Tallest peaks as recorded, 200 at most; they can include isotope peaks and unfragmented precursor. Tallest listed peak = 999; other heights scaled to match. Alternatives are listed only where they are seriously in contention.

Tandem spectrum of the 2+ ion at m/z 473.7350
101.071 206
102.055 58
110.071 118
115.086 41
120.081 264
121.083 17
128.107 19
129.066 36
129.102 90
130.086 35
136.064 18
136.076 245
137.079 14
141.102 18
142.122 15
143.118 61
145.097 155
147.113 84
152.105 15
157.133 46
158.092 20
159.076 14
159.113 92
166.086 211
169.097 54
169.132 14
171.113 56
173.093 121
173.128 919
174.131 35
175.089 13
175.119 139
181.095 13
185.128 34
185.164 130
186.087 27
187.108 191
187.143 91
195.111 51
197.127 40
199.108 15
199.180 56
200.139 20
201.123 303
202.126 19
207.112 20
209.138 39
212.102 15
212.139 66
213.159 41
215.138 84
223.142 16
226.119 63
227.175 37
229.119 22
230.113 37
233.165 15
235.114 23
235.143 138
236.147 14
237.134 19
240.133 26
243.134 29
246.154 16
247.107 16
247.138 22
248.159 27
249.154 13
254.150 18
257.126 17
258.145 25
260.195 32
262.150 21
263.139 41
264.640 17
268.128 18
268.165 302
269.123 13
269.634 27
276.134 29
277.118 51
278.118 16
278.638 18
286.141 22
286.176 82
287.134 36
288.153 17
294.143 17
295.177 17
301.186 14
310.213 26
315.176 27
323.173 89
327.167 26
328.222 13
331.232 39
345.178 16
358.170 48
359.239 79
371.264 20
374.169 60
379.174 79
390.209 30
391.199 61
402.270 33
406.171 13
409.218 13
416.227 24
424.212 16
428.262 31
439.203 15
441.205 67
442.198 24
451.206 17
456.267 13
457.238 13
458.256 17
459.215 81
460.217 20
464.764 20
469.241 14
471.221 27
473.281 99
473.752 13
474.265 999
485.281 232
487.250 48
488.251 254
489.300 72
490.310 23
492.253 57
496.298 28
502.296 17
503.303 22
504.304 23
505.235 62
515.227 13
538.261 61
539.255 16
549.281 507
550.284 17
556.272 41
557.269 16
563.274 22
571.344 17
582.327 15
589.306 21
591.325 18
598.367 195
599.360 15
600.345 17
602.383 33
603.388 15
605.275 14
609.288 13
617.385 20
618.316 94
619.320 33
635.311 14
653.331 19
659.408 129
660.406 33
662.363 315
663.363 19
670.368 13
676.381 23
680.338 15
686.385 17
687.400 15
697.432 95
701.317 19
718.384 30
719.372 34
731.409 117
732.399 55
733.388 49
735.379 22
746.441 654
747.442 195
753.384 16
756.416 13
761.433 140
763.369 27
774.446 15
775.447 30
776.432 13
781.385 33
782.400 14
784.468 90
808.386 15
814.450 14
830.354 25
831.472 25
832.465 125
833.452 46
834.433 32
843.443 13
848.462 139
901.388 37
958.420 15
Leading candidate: TAGQTPPQF
Conf.: 99%
Not ruled out: none found
Chemical formula: C42H63N11O14
Calculated monoisotopic mass: 945.4556 Da
Mass error: -0.2 ppm
Bond coverage: 7 of 8
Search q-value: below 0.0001
Stretches of unproven order: T1-A2
Annotated peaks: Q immonium 101.071 | F immonium 120.081 | F immonium+i 121.083 | a2 145.097 | y1 166.086 | b2 173.093 | b3-H2O 212.102 | b3 230.113 | y2-H2O 276.134 | y2-NH3 277.118 | y2-NH3+i 278.118 | y2 294.143 | b4 358.170 | y3-NH3 374.169 | y3 391.199 | b5-H2O 441.205 | b5-NH3 442.198 | b5 459.215 | b5+i 460.217 | y4-NH3 471.221 | y4 488.251 | b6-H2O 538.261 | b6-NH3 539.255 | b6 556.272 | y5 589.306 | b7-H2O 635.311 | b7 653.331 | a8 753.384 | b8-H2O 763.369 | b8 781.385
Another precursor seems to contribute: VSVIGIGM(+15.99)R (2+, m/z 474.27): y1 175.119 | b2 187.108 | b3 286.176 | y3 379.174 | y5 549.281 | y6 662.363 | y7 761.433 | y8 848.462

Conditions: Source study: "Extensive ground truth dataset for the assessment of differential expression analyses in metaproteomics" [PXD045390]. Proteins were subjected to digestion with trypsin. Fragment spectra were generated by HCD and measured on Orbitrap Exploris 480.